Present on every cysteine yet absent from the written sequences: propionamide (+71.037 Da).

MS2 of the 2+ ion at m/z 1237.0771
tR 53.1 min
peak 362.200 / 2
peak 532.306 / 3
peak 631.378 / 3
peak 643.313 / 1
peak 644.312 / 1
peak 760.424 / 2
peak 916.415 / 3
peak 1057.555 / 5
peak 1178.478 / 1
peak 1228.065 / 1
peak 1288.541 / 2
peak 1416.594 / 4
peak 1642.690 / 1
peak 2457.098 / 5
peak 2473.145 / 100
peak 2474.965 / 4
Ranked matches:
1. LDVNSNCVNEEQPEAEVGISQK | 0.90
Mods: only the fixed ones
Monoisotopic mass: 2472.1438 Da
Matched intensity: 91%
Protein's organism: Homo sapiens
Peak annotations: 362.200: y3; 532.306: y5; 631.378: y6; 760.424: y7; 1057.555: y10; 643.313: b6; 916.415: b8; 1288.541: b11; 1416.594: b12; 1642.690: b14; 1228.065: precursor-H2O^2; 2473.145: precursor

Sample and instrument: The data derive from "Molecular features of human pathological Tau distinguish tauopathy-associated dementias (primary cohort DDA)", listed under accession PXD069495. Sample organism: Homo sapiens. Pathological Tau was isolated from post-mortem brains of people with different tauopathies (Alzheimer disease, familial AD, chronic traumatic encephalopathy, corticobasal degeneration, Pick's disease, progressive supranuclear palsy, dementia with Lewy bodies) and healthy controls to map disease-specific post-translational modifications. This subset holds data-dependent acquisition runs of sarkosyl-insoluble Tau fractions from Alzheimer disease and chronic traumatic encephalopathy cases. Sample conditions: material: cerebral cortex; clinical group: chronic traumatic encephalopathy; extract: sarkosyl-insoluble fraction. The protease here was trypsin. MS/MS acquired on timsTOF Pro.